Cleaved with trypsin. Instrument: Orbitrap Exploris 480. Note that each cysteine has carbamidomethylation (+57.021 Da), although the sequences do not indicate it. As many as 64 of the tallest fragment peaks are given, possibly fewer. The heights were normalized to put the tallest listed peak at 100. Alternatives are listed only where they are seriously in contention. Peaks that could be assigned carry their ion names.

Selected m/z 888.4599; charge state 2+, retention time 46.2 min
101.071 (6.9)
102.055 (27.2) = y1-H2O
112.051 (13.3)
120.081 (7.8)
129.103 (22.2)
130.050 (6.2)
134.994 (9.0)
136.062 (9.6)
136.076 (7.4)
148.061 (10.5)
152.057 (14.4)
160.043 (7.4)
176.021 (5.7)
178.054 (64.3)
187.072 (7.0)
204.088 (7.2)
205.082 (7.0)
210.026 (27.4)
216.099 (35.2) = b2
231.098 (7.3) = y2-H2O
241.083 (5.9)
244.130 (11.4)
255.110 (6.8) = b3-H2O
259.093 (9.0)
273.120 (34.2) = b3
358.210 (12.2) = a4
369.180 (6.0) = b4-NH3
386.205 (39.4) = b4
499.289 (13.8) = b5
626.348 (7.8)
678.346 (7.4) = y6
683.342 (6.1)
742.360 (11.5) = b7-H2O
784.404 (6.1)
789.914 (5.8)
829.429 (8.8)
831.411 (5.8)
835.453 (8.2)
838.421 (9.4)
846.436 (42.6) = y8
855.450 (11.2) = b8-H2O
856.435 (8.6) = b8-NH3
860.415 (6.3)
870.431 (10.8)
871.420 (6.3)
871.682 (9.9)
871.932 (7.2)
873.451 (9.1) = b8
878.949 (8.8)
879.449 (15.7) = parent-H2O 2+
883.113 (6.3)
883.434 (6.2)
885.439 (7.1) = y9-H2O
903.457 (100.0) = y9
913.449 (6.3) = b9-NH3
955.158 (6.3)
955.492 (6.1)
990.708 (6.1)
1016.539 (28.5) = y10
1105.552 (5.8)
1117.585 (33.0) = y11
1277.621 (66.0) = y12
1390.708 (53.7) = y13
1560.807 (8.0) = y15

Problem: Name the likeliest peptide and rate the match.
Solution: NTGIICTIGPASRSVET, confident

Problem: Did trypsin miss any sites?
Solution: The missed-cleavage count is 1, with no cut after R13.

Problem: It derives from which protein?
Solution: Pyruvate kinase PKM (PKM, P14618), residues 44 to 60.